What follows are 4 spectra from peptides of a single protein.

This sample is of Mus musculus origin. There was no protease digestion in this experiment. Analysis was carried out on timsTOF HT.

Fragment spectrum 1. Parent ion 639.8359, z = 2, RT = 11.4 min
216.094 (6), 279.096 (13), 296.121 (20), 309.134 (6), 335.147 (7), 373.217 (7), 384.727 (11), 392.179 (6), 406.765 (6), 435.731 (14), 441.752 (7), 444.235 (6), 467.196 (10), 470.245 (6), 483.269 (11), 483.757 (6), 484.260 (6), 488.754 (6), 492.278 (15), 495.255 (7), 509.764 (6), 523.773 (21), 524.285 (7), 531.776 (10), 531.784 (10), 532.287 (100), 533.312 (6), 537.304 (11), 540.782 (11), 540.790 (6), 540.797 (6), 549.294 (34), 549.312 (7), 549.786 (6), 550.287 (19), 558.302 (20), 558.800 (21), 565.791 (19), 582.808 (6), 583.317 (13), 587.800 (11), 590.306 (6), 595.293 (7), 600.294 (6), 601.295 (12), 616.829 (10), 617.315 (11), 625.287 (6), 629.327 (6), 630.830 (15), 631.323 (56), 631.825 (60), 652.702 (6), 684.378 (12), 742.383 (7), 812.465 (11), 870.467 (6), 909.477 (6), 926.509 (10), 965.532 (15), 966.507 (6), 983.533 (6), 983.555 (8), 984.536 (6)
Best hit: NTHNKFKLNY
How sure: high, 99%
Marked peaks:
216.094 → b2
279.096 → y2-17
296.121 → y2
335.147 → b3-18
392.179 → y3-17
435.731 → b7^2
467.196 → b4
483.269 → b8-18^2
483.757 → b8-17^2
484.260 → b8-17^2+i
492.278 → b8^2
523.773 → y8-17^2
532.287 → y8^2
537.304 → y4
540.782 → b9-17^2
549.294 → b9^2
582.808 → y9^2
595.293 → b5
630.830 → p-18^2
631.323 → p-17^2
631.825 → p-17^2+i
684.378 → y5
812.465 → y6
870.467 → b7
909.477 → y7-17
926.509 → y7
965.532 → b8-18
966.507 → b8-17
983.533 → b8
984.536 → b8+i

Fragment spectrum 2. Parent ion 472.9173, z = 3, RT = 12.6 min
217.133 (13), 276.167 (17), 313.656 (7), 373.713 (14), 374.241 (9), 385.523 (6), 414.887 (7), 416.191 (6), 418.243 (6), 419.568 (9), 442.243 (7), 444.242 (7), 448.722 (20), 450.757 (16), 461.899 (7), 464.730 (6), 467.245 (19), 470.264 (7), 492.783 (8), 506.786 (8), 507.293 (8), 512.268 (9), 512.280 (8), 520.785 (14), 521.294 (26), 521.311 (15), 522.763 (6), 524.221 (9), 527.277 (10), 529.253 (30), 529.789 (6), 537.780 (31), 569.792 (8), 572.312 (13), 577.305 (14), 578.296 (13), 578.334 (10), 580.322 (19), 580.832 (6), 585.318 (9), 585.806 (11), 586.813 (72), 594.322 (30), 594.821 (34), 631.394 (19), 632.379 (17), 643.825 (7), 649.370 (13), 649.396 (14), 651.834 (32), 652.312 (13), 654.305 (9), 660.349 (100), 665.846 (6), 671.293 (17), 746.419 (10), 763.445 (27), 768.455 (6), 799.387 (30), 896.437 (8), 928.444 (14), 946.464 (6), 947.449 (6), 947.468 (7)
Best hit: PFGNTHNKFKLN
How sure: high, 99%
Marked peaks:
217.133 → a2
373.713 → y6-17^2
374.241 → y3
416.191 → b4
442.243 → y7-17^2
448.722 → b8^2
450.757 → y7^2
467.245 → p-17^3
521.311 → y4
527.277 → int. HNKF
577.305 → b10-18^2
578.296 → y10-17^2
586.813 → y10^2
632.379 → y5-17
649.396 → y5
651.834 → y11-17^2
654.305 → b6
660.349 → y11^2
746.419 → y6-17
763.445 → y6
896.437 → b8

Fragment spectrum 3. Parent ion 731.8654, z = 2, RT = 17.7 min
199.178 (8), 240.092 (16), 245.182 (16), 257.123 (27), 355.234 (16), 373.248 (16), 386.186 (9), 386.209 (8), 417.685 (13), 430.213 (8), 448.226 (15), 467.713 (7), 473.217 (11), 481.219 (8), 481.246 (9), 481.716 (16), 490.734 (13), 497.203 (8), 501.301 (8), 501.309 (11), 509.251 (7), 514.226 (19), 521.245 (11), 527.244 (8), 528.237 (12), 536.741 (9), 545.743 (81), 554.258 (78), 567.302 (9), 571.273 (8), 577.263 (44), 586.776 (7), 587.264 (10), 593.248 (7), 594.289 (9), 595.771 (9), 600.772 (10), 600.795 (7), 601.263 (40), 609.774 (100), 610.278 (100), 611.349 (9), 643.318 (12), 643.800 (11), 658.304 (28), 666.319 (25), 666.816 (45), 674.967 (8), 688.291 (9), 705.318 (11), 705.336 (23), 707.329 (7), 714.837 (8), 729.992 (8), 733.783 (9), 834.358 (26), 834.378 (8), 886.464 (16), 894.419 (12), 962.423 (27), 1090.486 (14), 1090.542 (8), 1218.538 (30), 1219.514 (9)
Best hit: KSMTEQEQQQLI
How sure: high, 99%
Marked peaks:
245.182 → y2
257.123 → int. QQ
355.234 → y3-18
373.248 → y3
417.685 → b7^2
430.213 → b4-18
448.226 → b4
481.716 → b8^2
501.301 → y4
514.226 → int. QEQQ
536.741 → b9-18^2
545.743 → b9^2
577.263 → b5
600.772 → b10-18^2
601.263 → b10-17^2
609.774 → b10^2
610.278 → b10^2+i
666.319 → b11^2
688.291 → b6-17
705.318 → b6
834.358 → b7
886.464 → y7
962.423 → b8
1090.486 → b9
1218.538 → b10

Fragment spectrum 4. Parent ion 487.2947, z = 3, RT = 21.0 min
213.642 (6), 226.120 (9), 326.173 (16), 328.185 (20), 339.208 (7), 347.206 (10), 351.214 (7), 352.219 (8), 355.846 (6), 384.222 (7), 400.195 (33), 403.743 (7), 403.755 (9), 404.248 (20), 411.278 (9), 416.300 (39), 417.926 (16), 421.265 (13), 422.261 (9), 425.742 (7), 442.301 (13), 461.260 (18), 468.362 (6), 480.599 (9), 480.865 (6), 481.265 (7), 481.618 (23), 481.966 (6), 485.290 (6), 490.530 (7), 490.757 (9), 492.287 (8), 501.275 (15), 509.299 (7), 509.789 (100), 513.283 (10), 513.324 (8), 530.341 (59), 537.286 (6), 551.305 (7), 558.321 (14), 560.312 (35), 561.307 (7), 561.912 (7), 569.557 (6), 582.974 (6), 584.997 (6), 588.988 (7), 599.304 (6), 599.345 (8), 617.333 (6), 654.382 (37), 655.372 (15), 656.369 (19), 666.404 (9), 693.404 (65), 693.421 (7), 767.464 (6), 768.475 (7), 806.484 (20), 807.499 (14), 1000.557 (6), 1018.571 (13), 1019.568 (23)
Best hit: KVLTPDLYNKLR
How sure: high, 99%
Marked peaks:
326.173 → int. PDL
347.206 → y5^2
403.743 → y6^2
416.300 → y3
442.301 → b4
461.260 → y7^2
481.618 → p-17^3
501.275 → y8-17^2
509.789 → y8^2
513.324 → y4-17
530.341 → y4
551.305 → y9-18^2
560.312 → y9^2
654.382 → b6
693.404 → y5
767.464 → b7
806.484 → y6
1000.557 → y8-18
1018.571 → y8

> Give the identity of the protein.
Creatine kinase M-type (Ckm, P07310).

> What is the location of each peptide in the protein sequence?
PFGNTHNKFKLN (2-13), NTHNKFKLNY (5-14), KVLTPDLYNKLR (32-43), KSMTEQEQQQLI (177-188).

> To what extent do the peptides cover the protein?
37 of 381 residues covered (10%).